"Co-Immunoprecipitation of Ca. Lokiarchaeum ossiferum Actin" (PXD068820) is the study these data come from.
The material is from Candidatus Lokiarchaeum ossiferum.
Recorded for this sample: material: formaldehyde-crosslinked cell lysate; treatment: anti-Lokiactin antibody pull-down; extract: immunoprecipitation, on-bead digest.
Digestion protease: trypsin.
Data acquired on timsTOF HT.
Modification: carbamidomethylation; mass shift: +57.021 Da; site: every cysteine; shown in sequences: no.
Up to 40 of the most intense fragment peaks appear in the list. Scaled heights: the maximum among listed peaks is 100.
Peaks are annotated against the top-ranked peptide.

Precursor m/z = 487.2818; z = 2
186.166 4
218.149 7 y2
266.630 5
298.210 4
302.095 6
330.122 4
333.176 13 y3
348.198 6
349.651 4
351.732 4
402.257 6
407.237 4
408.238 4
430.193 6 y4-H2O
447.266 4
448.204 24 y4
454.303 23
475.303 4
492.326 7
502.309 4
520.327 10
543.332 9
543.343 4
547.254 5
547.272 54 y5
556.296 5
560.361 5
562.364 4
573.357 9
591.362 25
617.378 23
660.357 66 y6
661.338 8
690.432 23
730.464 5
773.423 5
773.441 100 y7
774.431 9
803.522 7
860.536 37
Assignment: TVLIVDDAK 0.99
Precursor mass error: -0.1 ppm | Intensity explained: 49% | Cleavages seen: 6 of 8 | Protein match: Chemotaxis protein CheY (NEF87_000982, A0ABY6HP83) | Location: 9-17 | Measured neutral mass: 972.549 Da | Order taken from the database: T1-V2, A8-K9
Probable co-eluting peptide: LGLVHPLPK, 2+, precursor 487.31. Ions: y4 454.30, b5 520.33, y5 591.36, b6 617.38, y6 690.43, b7 730.46, y8 860.54